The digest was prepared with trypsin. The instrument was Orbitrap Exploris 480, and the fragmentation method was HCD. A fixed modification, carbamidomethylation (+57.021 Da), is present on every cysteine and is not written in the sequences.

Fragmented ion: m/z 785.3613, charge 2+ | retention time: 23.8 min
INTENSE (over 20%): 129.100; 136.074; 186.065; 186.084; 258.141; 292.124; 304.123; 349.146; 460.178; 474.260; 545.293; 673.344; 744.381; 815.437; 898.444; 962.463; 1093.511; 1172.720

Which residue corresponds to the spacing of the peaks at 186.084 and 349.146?
Delta = 163.062; match: tyrosine (Y) (residue mass 163.063).

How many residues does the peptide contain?
Number of residues: 14.

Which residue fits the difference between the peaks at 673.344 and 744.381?
A difference of 71.037 is observed; it matches alanine (A), residue mass 71.037.

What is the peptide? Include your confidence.
QGYQMM(ox)AAQAAQQK [confident]

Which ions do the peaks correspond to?
136.074  immonium Y
349.146  b3
460.178  b4-NH3
186.084  b2
744.381  y7
962.463  y9
545.293  y5
474.260  y4
815.437  y8
1093.511  y10
673.344  y6
129.100  y1-H2O
292.124  int. YQ
258.141  y2-NH3